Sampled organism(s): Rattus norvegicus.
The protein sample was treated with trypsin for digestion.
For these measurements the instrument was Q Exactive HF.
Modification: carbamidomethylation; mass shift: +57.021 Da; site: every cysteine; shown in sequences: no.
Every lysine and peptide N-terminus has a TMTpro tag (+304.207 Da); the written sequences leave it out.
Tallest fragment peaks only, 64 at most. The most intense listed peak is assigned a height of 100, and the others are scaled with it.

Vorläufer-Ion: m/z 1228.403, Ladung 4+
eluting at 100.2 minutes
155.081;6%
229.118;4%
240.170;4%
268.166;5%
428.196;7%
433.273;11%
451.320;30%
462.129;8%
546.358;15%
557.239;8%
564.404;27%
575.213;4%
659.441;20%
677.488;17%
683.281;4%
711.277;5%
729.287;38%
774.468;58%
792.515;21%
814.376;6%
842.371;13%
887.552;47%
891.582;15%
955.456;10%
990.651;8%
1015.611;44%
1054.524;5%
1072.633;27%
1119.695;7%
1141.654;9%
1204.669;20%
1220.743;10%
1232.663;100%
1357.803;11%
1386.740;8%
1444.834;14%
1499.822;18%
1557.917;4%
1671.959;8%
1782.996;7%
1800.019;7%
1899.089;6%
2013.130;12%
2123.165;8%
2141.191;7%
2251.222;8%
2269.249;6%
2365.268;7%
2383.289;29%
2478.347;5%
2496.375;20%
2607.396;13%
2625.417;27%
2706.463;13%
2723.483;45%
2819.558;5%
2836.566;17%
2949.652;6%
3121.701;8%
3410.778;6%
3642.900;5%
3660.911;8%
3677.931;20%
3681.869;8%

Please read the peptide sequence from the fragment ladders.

Given a precursor m/z of 1228.403 and a charge of 4+, the neutral mass equals 4909.583 Da.

Starting from water plus a proton (19.018), the y series reads from the C-terminus:
y1 451.320: +432.302 = K(+304.21)
y2 564.404: +113.084 = L/I
y3 677.488: +113.084 = L/I
y4 792.515: +115.027 = D
y5 891.582: +99.067 = V
y6 990.651: +99.069 = V
y7 1119.695: +129.044 = E
y8 1220.743: +101.048 = T
y9 1357.803: +137.060 = H
y10 1444.834: +87.031 = S
y11 1557.917: +113.083 = L/I
y12 1671.959: +114.042 = N
y13 1800.019: +128.060 = Q
y14 1899.089: +99.070 = V
y15 2013.130: +114.041 = N
y16 2141.191: +128.061 = Q
y17 2269.249: +128.058 = Q
y18 2383.289: +114.040 = N
y19 2496.375: +113.086 = L/I
y20 2625.417: +129.042 = E
Interval from the last y ion to the full peptide (MH+): 2285.17 = an unread stretch

b series | from N-terminus | start H+ (1.007):
b1 433.273: +432.266 = Q with the terminal +304.21
b2 546.358: +113.085 = L/I
b3 659.441: +113.083 = L/I
b4 774.468: +115.027 = D
b5 887.552: +113.084 = L/I
b6 1015.611: +128.059 = Q
b7 1072.633: +57.022 = G
b8 1232.663: +160.030 = C(+57.02)
b10 1386.740: +154.077 = a gap that could be G + P
b11 1499.822: +113.082 = L/I

Between the cleavages of b 1499.822 and y 2625.417, by the precursor mass: 786.36 = an unread stretch

Putting the steps together: QLLDLQGC[154.077 Da]L[786.36 Da]ELNQQNVQNLSHTEVVDLLK. This is not a full sequence. L is written for L/I.

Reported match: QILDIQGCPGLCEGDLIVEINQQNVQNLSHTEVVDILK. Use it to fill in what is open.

PG accounts for the 154.077 gap (calc. 154.074).
C[Carbamidomethyl]EGDLIV accounts for the 786.36 gap (calc. 786.358).
Peptide mass: 4909.581 Da (calculated).

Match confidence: secure, 99%
Ion assignments:
ion	m/z
y1	451.320
y2	564.404
y3	677.488
y4	792.515
y5	891.582
y6	990.651
y7	1119.695
y8	1220.743
y9	1357.803
y10	1444.834
y11	1557.917
y12	1671.959
y13	1800.019
y14	1899.089
y15	2013.130
y16	2141.191
y17	2269.249
y18	2383.289
y19	2496.375
y20	2625.417
b1	433.273
b2	546.358
b3	659.441
b4	774.468
b5	887.552
b6	1015.611
b7	1072.633
b8	1232.663
b10	1386.740
b11	1499.822
y13-NH3	1782.996
y16-H2O	2123.165
y17-H2O	2251.222
y18-H2O	2365.268
y19-H2O	2478.347
y20-H2O	2607.396
y21-H2O	2706.463
y22-H2O	2819.558
y30-H2O	3660.911
a8	1204.669
internal PG	155.081
internal LD	229.118
internal PGL	268.166
internal CPGL	428.196
internal CEGD	462.129
internal PGLCE	557.239